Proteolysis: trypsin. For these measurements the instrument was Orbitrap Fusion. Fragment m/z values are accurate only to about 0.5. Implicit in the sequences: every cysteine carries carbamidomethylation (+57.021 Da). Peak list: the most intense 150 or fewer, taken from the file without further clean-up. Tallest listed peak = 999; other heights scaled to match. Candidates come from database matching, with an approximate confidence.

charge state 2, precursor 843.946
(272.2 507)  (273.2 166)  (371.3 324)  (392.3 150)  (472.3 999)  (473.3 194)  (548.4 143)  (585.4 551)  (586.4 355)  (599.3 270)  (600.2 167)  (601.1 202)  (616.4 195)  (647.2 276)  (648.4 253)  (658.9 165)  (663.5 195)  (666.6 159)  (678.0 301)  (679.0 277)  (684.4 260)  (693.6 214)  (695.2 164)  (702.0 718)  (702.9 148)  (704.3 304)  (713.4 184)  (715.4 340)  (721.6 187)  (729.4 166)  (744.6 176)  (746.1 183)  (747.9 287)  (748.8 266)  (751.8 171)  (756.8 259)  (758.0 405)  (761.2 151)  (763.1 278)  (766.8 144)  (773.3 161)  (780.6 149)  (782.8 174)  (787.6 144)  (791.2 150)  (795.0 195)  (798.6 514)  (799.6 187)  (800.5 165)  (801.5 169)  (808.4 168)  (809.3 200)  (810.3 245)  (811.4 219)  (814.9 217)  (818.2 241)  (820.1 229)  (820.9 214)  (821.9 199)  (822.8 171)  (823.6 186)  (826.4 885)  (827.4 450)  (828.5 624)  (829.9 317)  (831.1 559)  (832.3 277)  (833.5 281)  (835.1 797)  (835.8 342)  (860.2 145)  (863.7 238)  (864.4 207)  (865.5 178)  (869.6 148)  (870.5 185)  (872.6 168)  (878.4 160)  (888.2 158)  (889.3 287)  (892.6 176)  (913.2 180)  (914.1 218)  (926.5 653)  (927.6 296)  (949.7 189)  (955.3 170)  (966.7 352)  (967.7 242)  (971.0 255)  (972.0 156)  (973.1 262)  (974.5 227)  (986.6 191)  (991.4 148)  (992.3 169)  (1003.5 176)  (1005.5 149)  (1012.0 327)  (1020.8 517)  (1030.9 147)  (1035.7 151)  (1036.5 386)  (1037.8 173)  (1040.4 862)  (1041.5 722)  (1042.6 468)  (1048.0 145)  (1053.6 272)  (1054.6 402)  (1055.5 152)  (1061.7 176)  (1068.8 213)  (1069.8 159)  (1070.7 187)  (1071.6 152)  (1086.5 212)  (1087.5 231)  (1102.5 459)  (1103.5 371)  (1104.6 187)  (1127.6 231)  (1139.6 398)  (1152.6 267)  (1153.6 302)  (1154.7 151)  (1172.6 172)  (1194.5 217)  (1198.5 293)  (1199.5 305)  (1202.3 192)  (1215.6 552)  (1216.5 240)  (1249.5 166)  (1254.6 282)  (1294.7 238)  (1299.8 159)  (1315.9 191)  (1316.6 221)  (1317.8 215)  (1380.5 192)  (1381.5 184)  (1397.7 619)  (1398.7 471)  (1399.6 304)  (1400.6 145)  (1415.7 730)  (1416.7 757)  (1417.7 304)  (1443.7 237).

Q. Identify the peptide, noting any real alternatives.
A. VFDADVNGANVITVPR (0.99)

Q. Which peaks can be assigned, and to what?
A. y2 (272.2); y3 (371.3); y4 (472.3); y4 M+1 (473.3); y5 (585.4); b6 (647.2); y13^2+ (663.5); y6 (684.4); y7 (798.6); y7 M+1 (799.6); precursor-H2O^2+ (835.1); y8 (869.6); b9 (889.3); y9 (926.5); y9 M+1 (927.6); b10 (1003.5); y10 (1040.4); y10 M+1 (1041.5); b11 (1102.5); b11 M+1 (1103.5); y11 (1139.6); b12-NH3 (1198.5); b12 (1215.6); b12 M+1 (1216.5); y12 (1254.6); b13 (1316.6); b13 M+1 (1317.8); b14-H2O (1397.7); b14-H2O M+1 (1398.7); b14 (1415.7); b14 M+1 (1416.7)

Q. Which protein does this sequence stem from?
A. histidinol-phosphate transaminase (KP509_18G077900, A0A8T2SR90), residues 164 to 179.

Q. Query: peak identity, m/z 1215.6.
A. The ion at m/z 1215.6 is b12, corresponding to the first 12 residues (VFDADVNGANVI), charge 1+.

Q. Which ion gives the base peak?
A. The m/z 472.3 peak is y4, meaning the last 4 residues (TVPR), charge 1+.